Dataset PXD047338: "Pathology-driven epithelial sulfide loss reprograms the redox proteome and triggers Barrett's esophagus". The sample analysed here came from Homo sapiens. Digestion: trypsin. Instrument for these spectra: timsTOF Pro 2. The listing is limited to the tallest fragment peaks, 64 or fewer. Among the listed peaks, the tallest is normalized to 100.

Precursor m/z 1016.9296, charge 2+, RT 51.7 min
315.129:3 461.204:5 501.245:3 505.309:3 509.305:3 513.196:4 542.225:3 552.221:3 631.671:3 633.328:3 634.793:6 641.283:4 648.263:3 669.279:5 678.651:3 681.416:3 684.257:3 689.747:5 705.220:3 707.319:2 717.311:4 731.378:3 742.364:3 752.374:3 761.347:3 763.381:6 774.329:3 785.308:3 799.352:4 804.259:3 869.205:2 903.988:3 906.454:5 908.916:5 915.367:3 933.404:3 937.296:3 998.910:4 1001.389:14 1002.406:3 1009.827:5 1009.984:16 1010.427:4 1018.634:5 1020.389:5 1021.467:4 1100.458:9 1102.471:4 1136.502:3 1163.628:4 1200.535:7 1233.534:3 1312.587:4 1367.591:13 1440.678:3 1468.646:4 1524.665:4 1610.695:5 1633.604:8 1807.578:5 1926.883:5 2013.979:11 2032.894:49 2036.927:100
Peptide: TDM[+15.9949]DNQIVVSDYAQM[+15.9949]DR (strong)
Modifications: oxidation on M3 and oxidation on M15 | Chemical formula: C81H129N23O34S2 | Precursor mass error: -3.3 ppm | Explained intensity: 11% | From protein: T-complex protein 1 subunit delta (CCT4, P50991) | Residues: 258-274 | Order not fixed by the main ion series: T1-N5, Q6-V8, S10-D11, Y12-A13, Q14-R17
Annotated peaks: y4-CH4SO (501.25), y9-NH3^2 (542.23), y6 (799.35), b8 (933.40), y8 (1001.39), y9 (1100.46), b10-NH3 (1102.47), y12 (1440.68), b13 (1468.65)